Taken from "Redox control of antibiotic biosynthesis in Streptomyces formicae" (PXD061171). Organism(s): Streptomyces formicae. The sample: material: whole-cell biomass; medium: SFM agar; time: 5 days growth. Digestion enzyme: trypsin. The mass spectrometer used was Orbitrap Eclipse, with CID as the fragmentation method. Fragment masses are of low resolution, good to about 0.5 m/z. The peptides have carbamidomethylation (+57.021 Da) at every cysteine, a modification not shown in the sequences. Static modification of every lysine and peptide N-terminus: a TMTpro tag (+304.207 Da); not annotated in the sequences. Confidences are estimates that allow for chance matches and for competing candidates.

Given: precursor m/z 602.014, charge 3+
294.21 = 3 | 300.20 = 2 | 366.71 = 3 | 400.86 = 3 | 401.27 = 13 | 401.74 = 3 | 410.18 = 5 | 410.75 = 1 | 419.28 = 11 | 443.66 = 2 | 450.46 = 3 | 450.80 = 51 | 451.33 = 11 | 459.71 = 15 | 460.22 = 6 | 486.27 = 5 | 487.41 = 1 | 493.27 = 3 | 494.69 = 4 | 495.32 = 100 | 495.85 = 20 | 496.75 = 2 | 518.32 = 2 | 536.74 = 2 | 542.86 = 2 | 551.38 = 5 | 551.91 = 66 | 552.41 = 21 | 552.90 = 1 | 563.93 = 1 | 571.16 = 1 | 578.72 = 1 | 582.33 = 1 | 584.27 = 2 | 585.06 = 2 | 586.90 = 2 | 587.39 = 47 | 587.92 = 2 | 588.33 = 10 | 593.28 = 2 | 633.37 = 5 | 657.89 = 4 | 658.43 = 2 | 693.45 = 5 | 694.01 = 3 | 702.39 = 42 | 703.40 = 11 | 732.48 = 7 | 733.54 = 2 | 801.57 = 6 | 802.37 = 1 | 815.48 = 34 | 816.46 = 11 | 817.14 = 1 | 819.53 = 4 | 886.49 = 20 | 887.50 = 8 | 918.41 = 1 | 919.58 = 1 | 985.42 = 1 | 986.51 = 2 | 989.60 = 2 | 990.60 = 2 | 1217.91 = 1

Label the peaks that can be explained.
419.28 y(3); 587.39 y(5); 294.21 y(5)++; 702.39 y(6); 886.49 y(8); 493.27 y(9)++; 633.37 b(4); 732.48 b(5); 819.53 b(6); 459.71 b(7)++; 989.60 b(8); 495.32 b(8)++; 551.91 b(9)++; 657.89 b(11)++; 693.45 b(12)++; 401.27 y(3)-H2O; 801.57 b(6)-H2O; 450.80 b(7)-H2O++; 542.86 b(9)-H2O++; 815.48 y(7) or b(14)++; 703.40 y(6) iso1; 733.54 b(5) iso1; 802.37 b(6)-H2O iso1; 887.50 y(8) iso1; 990.60 b(8) iso1

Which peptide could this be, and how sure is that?
GLSAVSVAIDPAPFR (secure)

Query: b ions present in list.
b4, b5, b6, b7, b8, b9, b11 and b12.

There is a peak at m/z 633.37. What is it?
Identity of m/z 633.37: b(4) - the first 4 residues (GLSA), charge 1+.